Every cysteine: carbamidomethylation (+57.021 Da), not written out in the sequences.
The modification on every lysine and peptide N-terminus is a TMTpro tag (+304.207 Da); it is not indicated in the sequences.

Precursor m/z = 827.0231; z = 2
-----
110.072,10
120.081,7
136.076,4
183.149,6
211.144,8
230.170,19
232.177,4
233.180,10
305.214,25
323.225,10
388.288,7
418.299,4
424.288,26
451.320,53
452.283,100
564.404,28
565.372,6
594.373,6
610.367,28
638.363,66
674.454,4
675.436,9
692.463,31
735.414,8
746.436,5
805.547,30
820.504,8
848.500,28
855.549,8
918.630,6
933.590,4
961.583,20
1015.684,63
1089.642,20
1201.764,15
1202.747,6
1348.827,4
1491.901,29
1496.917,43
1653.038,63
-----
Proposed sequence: FWPIIQIK, confident, 99%
Molecular formula: C70[13C]14H131N13[15N]4O16
Calculated mass: 1652.0311 Da
Bonds covered: 7 of 7
Measured neutral mass: 1652.032 Da
Order not shown by the fragments: none
Fragment ions:
- y1, 451.320
- y2, 564.404
- y3, 692.463
- y4, 805.547
- y5, 918.630
- y6, 1015.684
- y7, 1201.764
- b1, 452.283
- b2, 638.363
- b3, 735.414
- b4, 848.500
- b5, 961.583
- b6, 1089.642
- y3-H2O, 674.454
- y3-NH3, 675.436
- a1, 424.288
- a2, 610.367
- a4, 820.504
- a5, 933.590
- precursor, 1653.038
- internal-PI-CO, 183.149
- internal-PI, 211.144
- internal-PIIQI, 565.372
- F immonium, 120.081
- tag ion, 305.214

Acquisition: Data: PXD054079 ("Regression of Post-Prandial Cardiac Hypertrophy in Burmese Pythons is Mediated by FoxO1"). The origin of the sample is Python bivittatus. Recorded for this sample: material: heart ventricle tissue; mixed: pooled feeding timepoints (TMT multiplex). Proteolysis: trypsin. The experiment used Q Exactive HF-X as its mass spectrometer. Multiply charged fragments may be listed at their singly charged m/z, since the data were charge-deconvoluted.